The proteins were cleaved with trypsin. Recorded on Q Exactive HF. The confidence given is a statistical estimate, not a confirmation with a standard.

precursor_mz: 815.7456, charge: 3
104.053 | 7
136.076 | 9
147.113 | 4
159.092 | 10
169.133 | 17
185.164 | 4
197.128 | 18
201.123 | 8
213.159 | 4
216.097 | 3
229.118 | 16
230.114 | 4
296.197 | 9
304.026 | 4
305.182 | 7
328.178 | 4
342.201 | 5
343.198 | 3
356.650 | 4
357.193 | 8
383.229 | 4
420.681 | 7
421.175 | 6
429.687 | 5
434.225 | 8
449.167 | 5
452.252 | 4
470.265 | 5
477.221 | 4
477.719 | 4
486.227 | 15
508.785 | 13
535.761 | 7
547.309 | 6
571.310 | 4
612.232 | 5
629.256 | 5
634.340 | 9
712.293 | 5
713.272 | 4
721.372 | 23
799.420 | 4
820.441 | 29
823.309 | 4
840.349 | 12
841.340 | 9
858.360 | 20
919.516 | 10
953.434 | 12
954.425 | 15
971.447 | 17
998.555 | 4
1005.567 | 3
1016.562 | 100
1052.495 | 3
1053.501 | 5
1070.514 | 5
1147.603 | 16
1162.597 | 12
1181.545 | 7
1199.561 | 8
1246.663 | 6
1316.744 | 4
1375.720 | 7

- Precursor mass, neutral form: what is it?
  Taking the proton mass 1.00728 off the m/z and then multiplying by 3 gives 2444.215 Da.

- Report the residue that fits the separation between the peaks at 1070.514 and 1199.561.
  Taking the difference yields 129.047, in agreement with glutamate (E), residue mass 129.043.

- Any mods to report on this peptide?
  No modification to report.

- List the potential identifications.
  QSSYYTQLVEVMPVVSSLESAK, very strong

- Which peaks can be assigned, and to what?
  104.053 imm M, 136.076 imm Y, 147.113 y1, 169.133 internal PV-CO, 185.164 internal LV-CO, 197.128 internal PV, 201.123 y2-NH3, 213.159 internal LV, 216.097 b2, 229.118 internal VE, 230.114 internal TQ, 296.197 internal PVV, 305.182 y3, 342.201 internal LVE, 343.198 internal TQL, 383.229 internal PVVS, 434.225 y4, 449.167 b4-NH3, 508.785 y10²⁺, 547.309 y5, 612.232 b5-NH3, 629.256 b5, 634.340 y6, 712.293 b6-H2O, 713.272 b6-NH3, 721.372 y7, 820.441 y8, 840.349 b7-H2O, 841.340 b7-NH3, 858.360 b7, 919.516 y9, 953.434 b8-H2O, 954.425 b8-NH3, 971.447 b8, 998.555 y10-H2O, 1016.562 y10, 1052.495 b9-H2O, 1070.514 b9, 1147.603 y11, 1181.545 b10-H2O, 1199.561 b10, 1246.663 y12, 1375.720 y13

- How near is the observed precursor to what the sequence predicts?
  Taking 815.7454 as the calculated m/z, the error equals +0.2 ppm.